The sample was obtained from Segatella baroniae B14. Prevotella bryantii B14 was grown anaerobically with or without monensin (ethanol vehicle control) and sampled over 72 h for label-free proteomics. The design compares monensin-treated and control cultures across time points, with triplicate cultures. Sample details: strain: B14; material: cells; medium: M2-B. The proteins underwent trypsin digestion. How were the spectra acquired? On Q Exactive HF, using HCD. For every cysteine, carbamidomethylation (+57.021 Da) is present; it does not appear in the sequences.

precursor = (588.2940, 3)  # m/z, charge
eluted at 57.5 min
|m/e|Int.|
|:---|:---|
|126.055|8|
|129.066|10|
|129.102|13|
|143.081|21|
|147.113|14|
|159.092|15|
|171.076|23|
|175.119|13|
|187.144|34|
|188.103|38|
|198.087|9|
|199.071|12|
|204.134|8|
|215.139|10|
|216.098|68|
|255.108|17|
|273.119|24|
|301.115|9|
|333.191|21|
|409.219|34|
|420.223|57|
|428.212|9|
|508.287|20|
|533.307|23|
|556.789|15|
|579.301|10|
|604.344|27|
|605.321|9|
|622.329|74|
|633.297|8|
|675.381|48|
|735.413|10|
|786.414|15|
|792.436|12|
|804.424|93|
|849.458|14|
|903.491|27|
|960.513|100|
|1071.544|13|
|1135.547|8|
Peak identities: 175.119: y1 +R, 409.219: y3 +AY, 508.287: y4 +V, 622.329: y5 +N, 735.413: y6 +I, 792.436: y7 +G, 849.458: y8 +G, 1135.547: y11 +GDN, 215.139: b2 +TL, 187.144: a2, 301.115: GEN internal
Assignment: TLGENIGDNGGINVAYR, probability 0.99
Monoisotopic mass: 1761.8646 Da; Explained intensity: 24%; Cleavages seen: 9 of 16; From protein: Endopeptidase PepO (pepO, D8DW82); Species: Segatella baroniae; Residues the ladder does not order: T1-L2, G3-I6, G7-N9, A15-Y16
Probable second peptide in the scan: NTGVEAAISWK, 2+, precursor 588.30. Ions: 147.113: y1, 216.098: b2, 273.119: b3, 333.191: y2, 420.223: y3, 533.307: y4, 604.344: y5, 675.381: y6, 804.424: y7, 903.491: y8, 960.513: y9